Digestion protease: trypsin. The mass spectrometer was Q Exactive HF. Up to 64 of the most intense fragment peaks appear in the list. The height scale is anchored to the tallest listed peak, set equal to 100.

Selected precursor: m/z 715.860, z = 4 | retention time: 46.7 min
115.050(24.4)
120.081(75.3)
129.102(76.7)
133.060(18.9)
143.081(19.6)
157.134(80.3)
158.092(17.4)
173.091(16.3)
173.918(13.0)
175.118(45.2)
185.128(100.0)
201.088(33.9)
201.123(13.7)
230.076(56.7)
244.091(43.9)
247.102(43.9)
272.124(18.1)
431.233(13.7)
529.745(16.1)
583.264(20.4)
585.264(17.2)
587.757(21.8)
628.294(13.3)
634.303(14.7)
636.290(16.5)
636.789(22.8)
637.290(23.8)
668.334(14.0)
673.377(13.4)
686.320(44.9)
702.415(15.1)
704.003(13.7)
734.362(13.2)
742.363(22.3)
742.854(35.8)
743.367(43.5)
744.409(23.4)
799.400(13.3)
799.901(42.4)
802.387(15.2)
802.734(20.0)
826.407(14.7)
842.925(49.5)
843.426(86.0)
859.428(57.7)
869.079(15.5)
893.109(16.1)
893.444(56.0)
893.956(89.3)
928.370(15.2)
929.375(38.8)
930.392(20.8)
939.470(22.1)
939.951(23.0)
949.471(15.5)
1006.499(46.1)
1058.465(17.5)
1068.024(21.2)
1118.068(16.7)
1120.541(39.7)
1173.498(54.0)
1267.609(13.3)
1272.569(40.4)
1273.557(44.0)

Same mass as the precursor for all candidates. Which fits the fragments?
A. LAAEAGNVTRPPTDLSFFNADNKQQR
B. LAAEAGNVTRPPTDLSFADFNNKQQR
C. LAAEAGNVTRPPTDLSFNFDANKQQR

The peptide is LAAEAGNVTRPPTDLSFNFDANKQQR (C). Match counts for b and y ions: 12 for A, 11 for B and 14 for C.

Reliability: very likely
Peaks accounted for:
120.081 → F immonium
157.134 → a2
158.092 → y1-NH3
175.118 → y1
185.128 → b2
272.124 → internal AAE
431.233 → y3
634.303 → y10 2+
673.377 → y5
734.362 → y12 2+
744.409 → y6
802.387 → y21 3+
859.428 → y7
869.079 → y23 3+
939.470 → y16 2+
1006.499 → y8
1068.024 → y18 2+
1120.541 → y9
1267.609 → y10